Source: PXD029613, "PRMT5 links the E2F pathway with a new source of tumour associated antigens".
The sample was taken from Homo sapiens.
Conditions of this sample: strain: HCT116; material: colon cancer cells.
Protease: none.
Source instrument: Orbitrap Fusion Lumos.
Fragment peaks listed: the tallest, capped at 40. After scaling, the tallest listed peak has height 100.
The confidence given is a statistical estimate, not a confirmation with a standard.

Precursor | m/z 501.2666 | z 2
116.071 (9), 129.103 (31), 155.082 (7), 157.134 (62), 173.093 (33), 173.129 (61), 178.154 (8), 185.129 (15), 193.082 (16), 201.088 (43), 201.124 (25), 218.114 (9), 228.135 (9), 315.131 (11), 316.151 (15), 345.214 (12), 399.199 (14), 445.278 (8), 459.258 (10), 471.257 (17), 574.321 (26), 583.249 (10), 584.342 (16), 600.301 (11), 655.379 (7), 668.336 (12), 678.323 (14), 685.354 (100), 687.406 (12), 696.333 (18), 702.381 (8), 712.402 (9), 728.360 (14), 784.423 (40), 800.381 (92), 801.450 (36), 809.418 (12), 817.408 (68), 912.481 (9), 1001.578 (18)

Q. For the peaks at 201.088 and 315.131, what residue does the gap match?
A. Spacing 114.043 -> asparagine (N), residue mass 114.043.

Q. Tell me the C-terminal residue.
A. Alanine (A).

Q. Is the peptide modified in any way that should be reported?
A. No modifications to list.

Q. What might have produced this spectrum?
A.
- AENLEKVQA, 0.99

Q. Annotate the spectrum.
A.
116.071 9 ?
129.103 31 ?
155.082 7 ?
157.134 62 ?
173.093 33 a2+
173.129 61 ?
178.154 8 ?
185.129 15 ?
193.082 16 ?
201.088 43 b2+
201.124 25 ?
218.114 9 y2+
228.135 9 ?
315.131 11 b3+
316.151 15 ?
345.214 12 ?
399.199 14 ?
445.278 8 y4+
459.258 10 ?
471.257 17 ?
574.321 26 y5+
583.249 10 ?
584.342 16 ?
600.301 11 ?
655.379 7 ?
668.336 12 ?
678.323 14 ?
685.354 100 b6+
687.406 12 y6+
696.333 18 ?
702.381 8 ?
712.402 9 ?
728.360 14 ?
784.423 40 b7+
800.381 92 ?
801.450 36 y7+
809.418 12 ?
817.408 68 ?
912.481 9 b8+
1001.578 18 ?

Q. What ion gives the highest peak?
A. That peak, m/z 685.354, is b6+: the first 6 residues (AENLEK), charge 1+.

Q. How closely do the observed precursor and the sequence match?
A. Compared with the calculated m/z (501.2667), the error amounts to -0.3 ppm.

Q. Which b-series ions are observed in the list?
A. b2, b3, b6, b7 and b8.